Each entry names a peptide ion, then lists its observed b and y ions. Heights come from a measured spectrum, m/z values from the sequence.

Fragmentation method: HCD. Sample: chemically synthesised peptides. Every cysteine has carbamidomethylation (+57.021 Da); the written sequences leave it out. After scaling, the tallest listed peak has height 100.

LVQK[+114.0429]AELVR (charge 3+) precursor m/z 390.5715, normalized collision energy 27
175.119 34 y1
194.139 3 y3++
213.160 46 b2
274.187 37 y2
292.182 4 b4++
341.218 11 b3
387.271 84 y3
392.222 1 b6++
415.248 18 y6++
479.277 14 y7++
498.298 14 b8++
516.314 90 y4
528.812 20 y8++
583.356 3 b4
587.351 100 y5
654.393 3 b5
783.436 3 b6
829.489 20 y6

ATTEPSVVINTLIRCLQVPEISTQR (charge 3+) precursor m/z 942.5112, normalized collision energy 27
173.092 4 b2
175.119 5 y1
403.182 3 b4
415.722 5 y7++
743.893 5 y12++
748.428 4 b14++
785.404 3 b8
800.435 2 y13++
830.437 22 y7
907.501 3 y15++
929.505 6 y8
964.523 11 y16++
1021.065 18 y17++
1057.564 5 y9
1070.599 23 y18++
1120.133 8 y19++
1163.649 10 y20++
1212.176 100 y21++
1276.697 4 y22++
1327.221 5 y23++

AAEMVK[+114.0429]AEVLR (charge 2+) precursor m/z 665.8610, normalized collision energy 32
143.081 28 b2
175.119 13 y1
272.124 50 b3
288.203 9 y2
294.179 6 y5++
387.271 13 y3
403.165 19 b4
415.248 8 y6++
464.782 14 y7++
502.233 7 b5
516.314 20 y4
530.303 12 y8++
587.351 68 y5
594.824 4 y9++
630.342 4 y10++
744.371 4 b6
829.489 100 y6
928.557 59 y7
1059.598 38 y8
1188.641 13 y9

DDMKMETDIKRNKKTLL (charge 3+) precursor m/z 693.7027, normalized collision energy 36
132.102 19 y1
231.061 51 b2
245.186 27 y2
362.102 10 b3
474.329 19 y4
490.197 7 b4
557.377 35 y9++
621.237 15 b5
665.414 20 y11++
795.456 100 y13++
803.390 15 b13++
859.503 36 y14++
867.437 9 b14++
966.354 8 b8
1000.663 12 y8